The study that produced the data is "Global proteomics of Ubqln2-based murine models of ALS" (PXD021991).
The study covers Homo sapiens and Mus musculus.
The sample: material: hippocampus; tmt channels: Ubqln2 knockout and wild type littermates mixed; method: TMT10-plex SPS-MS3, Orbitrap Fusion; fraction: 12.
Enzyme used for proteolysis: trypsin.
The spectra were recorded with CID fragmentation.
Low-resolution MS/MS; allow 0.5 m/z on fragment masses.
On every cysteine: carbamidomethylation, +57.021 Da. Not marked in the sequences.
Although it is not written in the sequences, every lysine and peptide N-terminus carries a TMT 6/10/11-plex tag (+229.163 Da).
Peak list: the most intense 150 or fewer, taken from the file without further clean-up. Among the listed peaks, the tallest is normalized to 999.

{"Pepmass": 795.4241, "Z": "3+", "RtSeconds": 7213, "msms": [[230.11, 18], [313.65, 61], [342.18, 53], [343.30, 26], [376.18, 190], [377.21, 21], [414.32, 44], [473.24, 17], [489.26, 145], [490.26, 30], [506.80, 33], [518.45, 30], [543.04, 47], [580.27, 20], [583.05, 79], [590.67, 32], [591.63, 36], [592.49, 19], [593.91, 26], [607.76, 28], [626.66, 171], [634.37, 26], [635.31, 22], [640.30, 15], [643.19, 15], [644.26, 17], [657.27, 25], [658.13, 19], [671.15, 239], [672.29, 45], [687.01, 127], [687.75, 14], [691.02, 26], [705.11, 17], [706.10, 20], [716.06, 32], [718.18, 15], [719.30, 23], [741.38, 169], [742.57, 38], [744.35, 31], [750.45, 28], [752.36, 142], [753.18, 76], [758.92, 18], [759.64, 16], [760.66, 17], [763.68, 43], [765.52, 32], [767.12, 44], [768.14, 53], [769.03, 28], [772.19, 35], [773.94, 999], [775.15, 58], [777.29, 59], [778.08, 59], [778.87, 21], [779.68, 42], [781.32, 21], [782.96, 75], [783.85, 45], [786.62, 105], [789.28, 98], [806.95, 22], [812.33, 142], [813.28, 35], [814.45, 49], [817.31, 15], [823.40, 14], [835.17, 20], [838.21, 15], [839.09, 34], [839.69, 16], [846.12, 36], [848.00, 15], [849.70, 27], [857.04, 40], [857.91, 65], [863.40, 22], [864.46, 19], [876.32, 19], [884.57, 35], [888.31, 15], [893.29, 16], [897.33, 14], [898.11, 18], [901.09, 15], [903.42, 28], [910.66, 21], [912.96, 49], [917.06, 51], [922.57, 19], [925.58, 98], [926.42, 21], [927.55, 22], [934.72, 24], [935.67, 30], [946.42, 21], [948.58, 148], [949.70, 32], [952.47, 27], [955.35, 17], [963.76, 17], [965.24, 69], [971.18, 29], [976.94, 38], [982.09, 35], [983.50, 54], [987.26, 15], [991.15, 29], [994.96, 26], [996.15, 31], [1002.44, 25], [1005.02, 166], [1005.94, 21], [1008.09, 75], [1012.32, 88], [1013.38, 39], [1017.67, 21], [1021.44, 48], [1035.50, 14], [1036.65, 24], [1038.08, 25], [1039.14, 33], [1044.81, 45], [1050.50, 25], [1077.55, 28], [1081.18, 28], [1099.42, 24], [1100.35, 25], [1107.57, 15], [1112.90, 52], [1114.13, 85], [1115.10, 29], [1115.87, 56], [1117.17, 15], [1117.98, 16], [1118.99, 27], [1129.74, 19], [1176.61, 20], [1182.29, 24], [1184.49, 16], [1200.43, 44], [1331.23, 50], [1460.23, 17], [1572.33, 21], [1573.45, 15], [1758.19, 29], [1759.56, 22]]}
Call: LAEQPEDSTMQLADHIK
Confidence: confident, 99%
Alternatives: none close
Formula: C97[13C]8H172N24[15N]2O34S | Explained intensity: 30% | Protein match: Dynactin subunit 1 (Dctn1, O08788) | Taxon: Mus musculus | Measured neutral mass: 2383.250 Da | Termini: one end was not made by the enzyme
What each peak is: 376.18 (y1); 377.21 (y1 M+1); 414.32 (b2); 489.26 (y2); 490.26 (y2 M+1); 671.15 (b4); 672.29 (b4 M+1); 687.01 (y10++); 741.38 (y4); 742.57 (y4 M+1); 744.35 (y11++); 786.62 (b12++); 789.28 (p-H2O+++); 812.33 (y5); 813.28 (y5 M+1); 925.58 (y6); 926.42 (y6 M+1); 948.58 (b15++); 1005.02 (b16++); 1012.32 (b7); 1013.38 (b7 M+1); 1021.44 (y16++); 1099.42 (b8); 1200.43 (b9)